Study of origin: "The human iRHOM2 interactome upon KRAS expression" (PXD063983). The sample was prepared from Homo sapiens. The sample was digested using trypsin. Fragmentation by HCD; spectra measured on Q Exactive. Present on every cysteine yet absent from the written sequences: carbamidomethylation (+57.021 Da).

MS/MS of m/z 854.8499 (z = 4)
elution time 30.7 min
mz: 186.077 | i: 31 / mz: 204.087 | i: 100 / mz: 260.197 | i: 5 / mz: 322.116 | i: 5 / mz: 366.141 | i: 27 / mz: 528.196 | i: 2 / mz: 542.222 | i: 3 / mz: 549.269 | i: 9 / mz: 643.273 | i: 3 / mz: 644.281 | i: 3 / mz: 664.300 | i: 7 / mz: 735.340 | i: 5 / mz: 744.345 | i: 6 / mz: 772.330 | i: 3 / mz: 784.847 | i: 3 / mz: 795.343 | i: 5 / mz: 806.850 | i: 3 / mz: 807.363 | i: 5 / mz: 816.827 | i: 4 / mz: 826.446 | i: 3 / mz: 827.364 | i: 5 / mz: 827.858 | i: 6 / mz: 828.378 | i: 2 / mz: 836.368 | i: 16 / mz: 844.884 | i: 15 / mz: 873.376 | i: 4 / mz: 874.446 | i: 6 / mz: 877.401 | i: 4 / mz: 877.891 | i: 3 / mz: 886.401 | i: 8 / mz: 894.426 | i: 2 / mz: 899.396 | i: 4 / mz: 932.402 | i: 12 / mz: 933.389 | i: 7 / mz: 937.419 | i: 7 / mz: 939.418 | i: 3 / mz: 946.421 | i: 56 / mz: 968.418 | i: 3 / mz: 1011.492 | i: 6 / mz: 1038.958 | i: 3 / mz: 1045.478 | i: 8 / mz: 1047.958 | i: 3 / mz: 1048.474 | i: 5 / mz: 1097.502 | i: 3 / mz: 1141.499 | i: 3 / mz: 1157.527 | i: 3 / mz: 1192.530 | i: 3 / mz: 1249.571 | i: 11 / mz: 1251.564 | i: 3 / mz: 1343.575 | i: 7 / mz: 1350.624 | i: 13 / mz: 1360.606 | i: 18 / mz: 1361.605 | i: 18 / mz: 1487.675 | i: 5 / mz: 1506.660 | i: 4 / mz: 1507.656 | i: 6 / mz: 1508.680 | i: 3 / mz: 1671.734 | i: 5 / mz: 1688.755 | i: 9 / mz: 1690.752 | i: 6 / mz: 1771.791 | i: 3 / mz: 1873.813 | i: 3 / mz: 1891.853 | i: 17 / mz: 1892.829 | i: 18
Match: SNHTGFLHMDCEIK with an N-glycan of about 1728 Da, composition not settled
ID confidence: 90%
Close rivals: none close
Explained peaks: 204.09 HexNAc | 946.42 Y1++ | 186.08 HexNAc-H2O | 366.14 HexHexNAc | 1891.85 Y1 | 844.88 Y0++ | 1350.62 y11 | 932.40 y7 | 1249.57 y10 | 549.27 y4 | 1688.76 Y0 | 1045.48 y8 | 664.30 y5 | 744.35 y12++ | 260.20 y2 | 795.34 y6 | 322.12 b3-NH3 | 1487.68 y12 | 735.34 y12-H2O++ | 877.40 b8-NH3 | 1047.96 Y2++ | 644.28 b6 | 528.20 Hex2HexNAc | 894.43 b8